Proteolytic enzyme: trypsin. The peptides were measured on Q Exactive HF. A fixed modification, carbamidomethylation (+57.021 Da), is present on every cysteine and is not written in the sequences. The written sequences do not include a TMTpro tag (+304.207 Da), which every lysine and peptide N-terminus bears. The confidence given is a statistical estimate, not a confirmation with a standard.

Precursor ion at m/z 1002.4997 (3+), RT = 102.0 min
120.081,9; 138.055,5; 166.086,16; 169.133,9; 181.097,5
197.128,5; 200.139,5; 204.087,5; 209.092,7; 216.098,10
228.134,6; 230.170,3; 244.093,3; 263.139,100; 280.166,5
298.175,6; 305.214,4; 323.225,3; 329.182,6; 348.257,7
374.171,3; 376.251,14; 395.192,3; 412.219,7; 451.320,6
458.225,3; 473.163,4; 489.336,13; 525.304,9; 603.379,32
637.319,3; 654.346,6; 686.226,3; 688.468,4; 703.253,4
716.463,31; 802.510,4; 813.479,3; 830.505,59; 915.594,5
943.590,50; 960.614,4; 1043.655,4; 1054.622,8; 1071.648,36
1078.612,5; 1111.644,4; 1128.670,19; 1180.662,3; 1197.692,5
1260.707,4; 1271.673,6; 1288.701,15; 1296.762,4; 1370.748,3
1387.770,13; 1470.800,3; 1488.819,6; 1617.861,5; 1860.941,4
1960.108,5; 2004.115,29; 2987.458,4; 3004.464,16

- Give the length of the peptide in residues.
  Number of residues: 24.

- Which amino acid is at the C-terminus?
  Phenylalanine (F)

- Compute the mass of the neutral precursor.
  3004.477 Da, calculated as (m/z − 1.00728) × 3.

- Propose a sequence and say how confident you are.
  ALNLNLQGCVTENENDPVTNIEPF (confidence 0.99)

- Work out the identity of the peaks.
  y1 = 166.086 | y2 = 263.139 | b1 = 376.251 | b2 = 489.336 | b3 = 603.379 | b4 = 716.463 | b5 = 830.505 | b6 = 943.590 | b7 = 1071.648 | b8 = 1128.670 | b9 = 1288.701 | b10 = 1387.770 | b11 = 1488.819 | b12 = 1617.861 | b14 = 1860.941 | y3-18 = 374.171 | b5-17 = 813.479 | b7-17 = 1054.622 | b8-17 = 1111.644 | b9-17 = 1271.673 | b10-17 = 1370.748 | b11-18 = 1470.800 | a1 = 348.257 | a4 = 688.468 | a5 = 802.510 | a6 = 915.594 | a7 = 1043.655 | a9 = 1260.707 | internal-PV-28 = 169.133 | internal-PV = 197.128 | internal-LN-28 = 200.139 | internal-TN = 216.098 | internal-LN = 228.134 | internal-EN = 244.093 | internal-PVT-18 = 280.166 | internal-PVT = 298.175 | internal-TNI = 329.182 | internal-PVTN = 412.219 | internal-TNIE = 458.225 | internal-NEND = 473.163 | internal-PVTNI = 525.304 | internal-PVTNIE = 654.346 | Imm-F = 120.081 | tag ion = 305.214

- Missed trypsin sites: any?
  It has none.